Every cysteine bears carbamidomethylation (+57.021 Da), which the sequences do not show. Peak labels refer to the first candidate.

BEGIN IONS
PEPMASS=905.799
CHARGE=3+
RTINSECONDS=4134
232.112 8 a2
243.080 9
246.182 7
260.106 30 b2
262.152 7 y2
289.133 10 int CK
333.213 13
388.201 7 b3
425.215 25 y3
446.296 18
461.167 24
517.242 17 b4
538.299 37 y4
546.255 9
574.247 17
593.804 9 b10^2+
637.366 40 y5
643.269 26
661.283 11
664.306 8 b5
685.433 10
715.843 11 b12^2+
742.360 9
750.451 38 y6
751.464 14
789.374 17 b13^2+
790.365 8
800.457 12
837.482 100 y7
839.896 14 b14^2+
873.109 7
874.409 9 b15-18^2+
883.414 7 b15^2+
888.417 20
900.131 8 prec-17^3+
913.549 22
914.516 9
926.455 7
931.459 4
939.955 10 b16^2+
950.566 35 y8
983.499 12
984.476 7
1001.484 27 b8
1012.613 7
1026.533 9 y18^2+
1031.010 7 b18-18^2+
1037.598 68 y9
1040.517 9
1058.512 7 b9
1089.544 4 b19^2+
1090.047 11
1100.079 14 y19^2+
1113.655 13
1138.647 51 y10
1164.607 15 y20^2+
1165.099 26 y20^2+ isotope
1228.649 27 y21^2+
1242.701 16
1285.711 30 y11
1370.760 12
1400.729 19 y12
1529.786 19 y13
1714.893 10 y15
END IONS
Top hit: VCKEFSHLGKEDFTSLSLVLYSR (confidence 0.99)
Modifications: only the fixed ones
Molecular formula: C122H191N31O37S
Explained intensity: 70%
Bonds covered: 18 of 22
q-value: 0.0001
From protein: Vitamin D-binding protein (GC, P02774)
Position in protein: 28-50
Order not fixed by the main ion series: V1-C2, S6-L8, S22-R23
Apparently also in the isolation window: SPEQQETVLDGNLIIR, charge 2, m/z 906.48; its peaks: y6 (685.433), y7 (800.457), y8 (913.549), y9 (1012.613), y10 (1113.655), y11 (1242.701), y12 (1370.760)

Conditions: Derived from Homo sapiens. Enzymatic digestion was performed using trypsin. The instrument was Q Exactive HF.